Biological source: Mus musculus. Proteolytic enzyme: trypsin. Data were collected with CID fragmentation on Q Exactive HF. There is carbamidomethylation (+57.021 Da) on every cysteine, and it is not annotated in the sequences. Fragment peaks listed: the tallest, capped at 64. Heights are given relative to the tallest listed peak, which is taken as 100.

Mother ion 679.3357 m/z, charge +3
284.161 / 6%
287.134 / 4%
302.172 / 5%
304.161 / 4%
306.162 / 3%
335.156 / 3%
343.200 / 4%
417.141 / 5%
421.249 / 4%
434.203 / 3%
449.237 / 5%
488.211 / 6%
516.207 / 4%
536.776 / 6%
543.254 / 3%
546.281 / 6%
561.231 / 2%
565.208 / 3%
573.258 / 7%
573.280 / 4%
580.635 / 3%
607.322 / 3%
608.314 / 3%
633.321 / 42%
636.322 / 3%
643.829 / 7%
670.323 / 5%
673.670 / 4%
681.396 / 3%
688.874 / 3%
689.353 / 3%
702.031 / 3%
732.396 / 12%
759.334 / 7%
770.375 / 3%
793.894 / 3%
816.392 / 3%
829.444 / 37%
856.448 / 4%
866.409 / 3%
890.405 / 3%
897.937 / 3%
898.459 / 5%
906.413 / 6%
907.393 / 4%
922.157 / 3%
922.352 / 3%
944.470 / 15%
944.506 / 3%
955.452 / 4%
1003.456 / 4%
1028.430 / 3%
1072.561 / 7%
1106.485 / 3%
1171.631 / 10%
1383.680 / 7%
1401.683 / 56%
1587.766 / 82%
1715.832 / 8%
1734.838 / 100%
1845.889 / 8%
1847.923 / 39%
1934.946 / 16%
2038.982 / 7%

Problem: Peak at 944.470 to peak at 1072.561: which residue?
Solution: The gap is 128.091, which matches lysine (K), residue mass 128.095.

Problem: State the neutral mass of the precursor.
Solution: Using (m/z − 1.00728) × 3, the mass is 2034.985 Da.

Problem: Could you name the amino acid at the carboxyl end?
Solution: Arginine, i.e. R.

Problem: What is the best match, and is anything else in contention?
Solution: TSIFWN[+0.9840]DVKDPVSIEER
Confidence: 0.95

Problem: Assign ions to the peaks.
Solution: 284.161: b3-H2O; 287.134: y2-NH3; 302.172: b3; 304.161: y2; 343.200: internal DVK; 417.141: internal WN[+0.9840]D; 449.237: b4; 516.207: internal WN[+0.9840]DV; 536.776: y9++; 546.281: y4; 633.321: y5; 643.829: y11++; 673.670: parent-NH3+++; 732.396: y6; 793.894: b14-NH3++; 829.444: y7; 944.470: y8; 1072.561: y9; 1171.631: y10; 1383.680: y12-H2O; 1401.683: y12; 1587.766: y13; 1715.832: b15-NH3; 1734.838: y14; 1847.923: y15; 1934.946: y16